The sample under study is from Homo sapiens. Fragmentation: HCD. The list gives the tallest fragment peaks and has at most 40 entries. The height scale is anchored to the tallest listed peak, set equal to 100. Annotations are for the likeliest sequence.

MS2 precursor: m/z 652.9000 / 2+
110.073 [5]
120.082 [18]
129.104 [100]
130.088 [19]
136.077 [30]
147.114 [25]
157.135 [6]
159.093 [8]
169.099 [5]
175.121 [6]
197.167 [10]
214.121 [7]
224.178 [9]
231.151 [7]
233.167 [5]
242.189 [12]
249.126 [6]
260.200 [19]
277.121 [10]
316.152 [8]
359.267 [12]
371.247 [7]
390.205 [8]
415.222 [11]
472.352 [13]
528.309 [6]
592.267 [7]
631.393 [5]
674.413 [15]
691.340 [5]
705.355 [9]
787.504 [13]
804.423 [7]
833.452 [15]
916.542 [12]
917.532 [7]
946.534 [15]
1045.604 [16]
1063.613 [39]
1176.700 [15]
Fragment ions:
m/z 120.082: imm(F)
m/z 129.104: y1-H2O
m/z 130.088: y1-NH3
m/z 147.114: y1
m/z 224.178: b2-H2O
m/z 242.189: b2
m/z 249.126: internal FE-CO
m/z 260.200: y2
m/z 277.121: internal FE
m/z 316.152: internal ISD
m/z 359.267: y3
m/z 371.247: b3-H2O
m/z 390.205: internal LFE
m/z 415.222: internal SDIV
m/z 472.352: y4
m/z 631.393: b5
m/z 674.413: y6
m/z 787.504: y7
m/z 833.452: b7
m/z 916.542: y8
m/z 946.534: b8
m/z 1045.604: b9
m/z 1063.613: y9
m/z 1176.700: y10
Call: KLFEISDIVIK (firm, 99%)
Chemical formula: C62H105N13O17
Calculated monoisotopic mass: 1303.7751 Da
Error: +7.9 ppm
Matched intensity: 77%
Bond coverage: 9 of 10
Species: Homo sapiens
Stretches of unproven order: S6-D7